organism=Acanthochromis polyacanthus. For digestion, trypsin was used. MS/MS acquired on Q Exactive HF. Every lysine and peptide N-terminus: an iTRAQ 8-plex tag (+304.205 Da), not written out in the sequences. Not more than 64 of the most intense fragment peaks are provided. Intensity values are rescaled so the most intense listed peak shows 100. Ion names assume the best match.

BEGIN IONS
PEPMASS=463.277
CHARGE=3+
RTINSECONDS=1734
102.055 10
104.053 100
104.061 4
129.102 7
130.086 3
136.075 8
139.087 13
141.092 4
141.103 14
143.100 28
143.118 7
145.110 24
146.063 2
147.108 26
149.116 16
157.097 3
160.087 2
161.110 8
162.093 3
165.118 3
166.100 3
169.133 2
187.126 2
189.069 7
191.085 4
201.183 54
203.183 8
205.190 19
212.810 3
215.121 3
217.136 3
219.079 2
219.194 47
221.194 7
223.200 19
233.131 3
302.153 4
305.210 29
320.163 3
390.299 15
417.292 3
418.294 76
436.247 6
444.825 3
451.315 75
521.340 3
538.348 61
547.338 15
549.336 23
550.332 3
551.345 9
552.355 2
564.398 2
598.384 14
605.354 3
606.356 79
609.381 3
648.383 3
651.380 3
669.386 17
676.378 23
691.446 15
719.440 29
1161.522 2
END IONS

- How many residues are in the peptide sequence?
  Its length is 7 residues.

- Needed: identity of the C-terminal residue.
  It is lysine (K).

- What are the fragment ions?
  451.315 y1; 538.348 y2; 669.386 y3; 418.294 b1; 549.336 b2; 606.356 b3; 719.440 b4; 651.380 y3-H2O; 390.299 a1; 521.340 a2; 691.446 a4; 189.069 int(MG); 191.085 int(MS-CO); 219.079 int(MS); 302.153 int(MGL); 104.053 imm. M; 305.210 cleaved tag

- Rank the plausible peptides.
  {"IMGLMSK": 0.99}

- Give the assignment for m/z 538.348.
  Assignment for m/z 538.348: y2, i.e. the last 2 residues (SK), charge 1+.

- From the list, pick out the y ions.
  y1, y2 and y3.

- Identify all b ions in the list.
  b1, b2, b3 and b4.